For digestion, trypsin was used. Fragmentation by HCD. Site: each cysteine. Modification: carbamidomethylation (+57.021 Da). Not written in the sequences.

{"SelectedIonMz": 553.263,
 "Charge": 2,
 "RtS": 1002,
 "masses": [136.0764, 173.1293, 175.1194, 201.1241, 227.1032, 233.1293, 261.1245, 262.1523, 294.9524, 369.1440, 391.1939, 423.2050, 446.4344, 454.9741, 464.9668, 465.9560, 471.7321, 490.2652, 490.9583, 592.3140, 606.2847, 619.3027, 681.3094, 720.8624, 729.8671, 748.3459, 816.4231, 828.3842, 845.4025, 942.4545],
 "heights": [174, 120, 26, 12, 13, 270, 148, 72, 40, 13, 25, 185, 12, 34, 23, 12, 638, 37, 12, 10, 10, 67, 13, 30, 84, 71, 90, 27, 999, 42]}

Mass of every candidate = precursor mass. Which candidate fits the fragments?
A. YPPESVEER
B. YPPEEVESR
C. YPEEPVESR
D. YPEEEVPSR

The peptide is YPPEEVESR (B). b and y ions matched to peaks: 8 for A, 11 for B, 9 for C and 7 for D.

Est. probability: 99%
Marked peaks: [(175.1194, "y(1)"), (262.1523, "y(2)"), (391.1939, "y(3)"), (490.2652, "y(4)"), (619.3027, "y(5)"), (748.3459, "y(6)"), (845.4025, "y(7)"), (423.2050, "y(7) 2+"), (942.4545, "y(8)"), (471.7321, "y(8) 2+"), (261.1245, "b(2)"), (828.3842, "y(7)-NH3"), (233.1293, "a(2)"), (227.1032, "internal PE"), (681.3094, "internal PPEEVE"), (136.0764, "immonium Y")]